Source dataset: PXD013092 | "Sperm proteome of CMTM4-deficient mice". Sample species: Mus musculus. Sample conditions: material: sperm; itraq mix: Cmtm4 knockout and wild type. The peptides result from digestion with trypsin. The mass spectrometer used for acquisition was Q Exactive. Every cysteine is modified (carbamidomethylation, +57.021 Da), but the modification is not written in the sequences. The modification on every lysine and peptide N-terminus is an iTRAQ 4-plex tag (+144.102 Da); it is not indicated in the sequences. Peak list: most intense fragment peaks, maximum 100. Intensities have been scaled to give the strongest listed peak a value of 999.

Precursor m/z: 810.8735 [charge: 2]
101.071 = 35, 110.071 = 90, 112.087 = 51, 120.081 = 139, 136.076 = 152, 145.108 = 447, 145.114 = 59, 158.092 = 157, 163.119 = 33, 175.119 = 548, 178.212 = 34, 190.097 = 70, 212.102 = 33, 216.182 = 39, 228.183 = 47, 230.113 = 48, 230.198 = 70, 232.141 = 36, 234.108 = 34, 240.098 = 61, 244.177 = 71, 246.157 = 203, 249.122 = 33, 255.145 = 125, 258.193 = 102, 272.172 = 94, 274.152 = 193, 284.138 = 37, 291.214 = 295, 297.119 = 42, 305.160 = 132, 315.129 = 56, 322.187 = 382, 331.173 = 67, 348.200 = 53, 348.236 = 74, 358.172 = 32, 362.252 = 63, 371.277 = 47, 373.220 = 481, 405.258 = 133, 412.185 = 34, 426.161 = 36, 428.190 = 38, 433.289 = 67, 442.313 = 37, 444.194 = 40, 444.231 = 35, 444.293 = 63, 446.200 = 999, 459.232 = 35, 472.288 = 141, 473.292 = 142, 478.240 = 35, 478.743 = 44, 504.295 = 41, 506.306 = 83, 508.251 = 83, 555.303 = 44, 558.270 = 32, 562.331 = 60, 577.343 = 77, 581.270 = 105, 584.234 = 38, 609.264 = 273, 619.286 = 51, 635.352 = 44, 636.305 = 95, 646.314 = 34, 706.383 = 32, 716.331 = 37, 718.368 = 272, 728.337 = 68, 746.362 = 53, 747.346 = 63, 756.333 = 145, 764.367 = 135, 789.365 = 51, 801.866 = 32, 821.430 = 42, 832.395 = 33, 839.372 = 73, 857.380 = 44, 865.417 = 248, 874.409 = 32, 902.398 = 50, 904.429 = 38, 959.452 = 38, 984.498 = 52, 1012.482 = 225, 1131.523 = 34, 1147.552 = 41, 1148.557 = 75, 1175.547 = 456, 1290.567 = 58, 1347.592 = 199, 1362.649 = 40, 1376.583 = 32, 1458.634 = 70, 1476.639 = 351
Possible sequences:
1. EGDYFTQQGEFR (prob. 0.99)
Calculated monoisotopic mass: 1619.7338 Da; Precursor error: -0.8 ppm; Explained intensity: 58%; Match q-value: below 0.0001; Source protein: Dolichyl-diphosphooligosaccharide--protein glycosyltransferase subunit STT3B (Stt3b, Q3TDQ1); Protein positions: 689-700; Order not fixed by the main ion series: G9-E10
Labelled peaks: {"imm Q": 101.07, "imm R-NH3": 112.09, "imm F": 120.08, "imm Y": 136.08, "intact tag": 145.11, "y1-NH3": 158.09, "y1": 175.12, "internal-TQ-H2O": 212.10, "internal-TQ": 230.11, "a1": 246.16, "internal-FT": 249.12, "b1": 274.15, "internal-QGE-H2O": 297.12, "y2-NH3": 305.16, "internal-QGE": 315.13, "y2": 322.19, "b2": 331.17, "internal-TQQ": 358.17, "internal-YFT": 412.19, "b3-H2O": 428.19, "b3": 446.20, "y4": 508.25, "a4": 581.27, "b4": 609.26, "y5-NH3": 619.29, "y5": 636.31, "a5": 728.34, "y6-H2O": 746.36, "y6-NH3": 747.35, "b5": 756.33, "y6": 764.37, "p-H2O²⁺": 801.87, "b6-H2O": 839.37, "b6": 857.38, "y7": 865.42, "y8": 1012.48, "y9": 1175.55, "y10": 1290.57, "y11": 1347.59}